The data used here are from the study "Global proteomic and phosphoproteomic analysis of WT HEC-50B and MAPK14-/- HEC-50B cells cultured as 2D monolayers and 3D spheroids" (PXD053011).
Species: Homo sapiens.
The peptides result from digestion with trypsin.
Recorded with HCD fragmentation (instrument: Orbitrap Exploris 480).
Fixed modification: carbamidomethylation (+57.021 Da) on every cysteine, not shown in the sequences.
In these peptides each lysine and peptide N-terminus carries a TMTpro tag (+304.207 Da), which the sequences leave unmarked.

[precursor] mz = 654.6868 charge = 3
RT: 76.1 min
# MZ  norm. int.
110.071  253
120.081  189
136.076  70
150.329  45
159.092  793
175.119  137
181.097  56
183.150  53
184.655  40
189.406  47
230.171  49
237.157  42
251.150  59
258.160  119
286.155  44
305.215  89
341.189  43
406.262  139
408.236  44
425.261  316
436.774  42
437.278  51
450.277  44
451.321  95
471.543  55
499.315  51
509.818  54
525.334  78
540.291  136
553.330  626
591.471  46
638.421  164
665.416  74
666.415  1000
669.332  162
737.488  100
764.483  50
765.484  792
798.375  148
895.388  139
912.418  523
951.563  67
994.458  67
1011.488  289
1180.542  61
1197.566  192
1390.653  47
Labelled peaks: 175.119 (y1+) | 425.261 (y3+) | 540.291 (y4+) | 669.332 (y5+) | 798.375 (y6+) | 912.418 (y7+) | 1011.488 (y8+) | 1197.566 (y9+) | 406.262 (b1+) | 553.330 (b2+) | 666.415 (b3+) | 765.484 (b4+) | 951.563 (b5+) | 408.236 (y3-NH3+) | 895.388 (y7-NH3+) | 994.458 (y8-NH3+) | 1180.542 (y9-NH3+) | 525.334 (a2+) | 638.421 (a3+) | 737.488 (a4+) | 251.150 (int(HL)) | 258.160 (int(VW-CO)) | 286.155 (int(VW)) | 110.071 (Imm-H) | 120.081 (Imm-F) | 159.092 (Imm-W) | 305.215 (intact tag)
Potential peptides:
1) TFLVWVNEEDHLR - high, 99%
Modifications: only the fixed ones; Mass error: +2.8 ppm; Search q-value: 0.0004; Protein match: Creatine kinase B-type (CKB, P12277); Observed mass: 1961.039 Da; Stretches of unproven order: H11-L12